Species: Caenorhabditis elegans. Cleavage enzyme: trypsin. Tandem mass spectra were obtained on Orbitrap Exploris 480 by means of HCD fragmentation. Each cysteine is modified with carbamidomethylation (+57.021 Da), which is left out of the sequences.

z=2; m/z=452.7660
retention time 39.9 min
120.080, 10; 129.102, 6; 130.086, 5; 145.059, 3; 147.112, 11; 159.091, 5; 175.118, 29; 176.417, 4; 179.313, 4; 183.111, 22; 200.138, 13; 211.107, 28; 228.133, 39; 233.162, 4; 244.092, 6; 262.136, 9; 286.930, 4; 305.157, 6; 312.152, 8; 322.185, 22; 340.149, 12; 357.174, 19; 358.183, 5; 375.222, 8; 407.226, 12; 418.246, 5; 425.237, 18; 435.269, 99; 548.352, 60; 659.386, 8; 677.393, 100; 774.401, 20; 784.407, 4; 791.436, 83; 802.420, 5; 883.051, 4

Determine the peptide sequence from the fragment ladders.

Taking the precursor at m/z 452.7660 with its charge of 2+, we get a neutral mass of 903.517 Da.

y series read C-terminus first; origin at water plus a proton (19.018):
y1 175.118: +156.100 = R
y2 322.185: +147.067 = F
y3 435.269: +113.084 = L/I
y4 548.352: +113.083 = L/I
y5 677.393: +129.041 = E
y6 791.436: +114.043 = N
What remains between the final y ion and the whole peptide (MH+)? 113.09 = L/I

b series, reading in from the N-terminus, initial value a proton (1.007):
b2 228.133: +227.126 = perhaps A + R, or L/I + N, or Q + V (order unknown)
b3 357.174: +129.041 = E

Peptide: LNEILFR | calculated mass: 903.518 Da. These steps cannot tell L from I.

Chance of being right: 99%
Fragment ions:
m/z 175.118: y1
m/z 322.185: y2
m/z 435.269: y3
m/z 548.352: y4
m/z 677.393: y5
m/z 791.436: y6
m/z 228.133: b2
m/z 357.174: b3
m/z 305.157: y2-NH3
m/z 418.246: y3-NH3
m/z 659.386: y5-H2O
m/z 211.107: b2-NH3
m/z 340.149: b3-NH3
m/z 200.138: a2
m/z 244.092: int NE
m/z 120.080: imm F